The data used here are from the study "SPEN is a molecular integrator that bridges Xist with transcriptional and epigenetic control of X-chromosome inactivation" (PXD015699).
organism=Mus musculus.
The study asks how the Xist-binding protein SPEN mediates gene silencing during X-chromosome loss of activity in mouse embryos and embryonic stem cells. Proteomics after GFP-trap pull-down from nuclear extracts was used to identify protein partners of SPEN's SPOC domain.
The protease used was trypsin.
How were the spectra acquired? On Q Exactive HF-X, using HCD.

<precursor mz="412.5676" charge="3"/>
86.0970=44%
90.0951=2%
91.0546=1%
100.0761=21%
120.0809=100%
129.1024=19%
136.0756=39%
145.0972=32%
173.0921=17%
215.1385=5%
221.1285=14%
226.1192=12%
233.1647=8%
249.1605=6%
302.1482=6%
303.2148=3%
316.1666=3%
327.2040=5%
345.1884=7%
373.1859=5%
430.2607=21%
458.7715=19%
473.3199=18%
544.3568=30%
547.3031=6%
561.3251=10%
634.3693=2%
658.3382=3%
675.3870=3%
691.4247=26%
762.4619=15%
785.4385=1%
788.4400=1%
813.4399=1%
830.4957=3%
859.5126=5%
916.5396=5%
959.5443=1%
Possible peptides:
* ATFGPAFAAVRK, 99%
Error: -1.0 ppm
Source protein: ATP-dependent DNA helicase DDX11 (Ddx11, Q6AXC6)
Location: 884-895
Observed mass: 1234.681 Da
What each peak is: 120.0809 imm(F), 129.1024 y1-H2O+, 145.0972 a2+, 173.0921 b2+, 226.1192 int. GPA, 302.1482 b3-H2O+, 303.2148 y2+, 316.1666 int. PAF, 373.1859 int. FGPA, 430.2607 y8++, 458.7715 y9++, 473.3199 y4+, 544.3568 y5+, 691.4247 y6+, 762.4619 y7+, 859.5126 y8+, 916.5396 y9+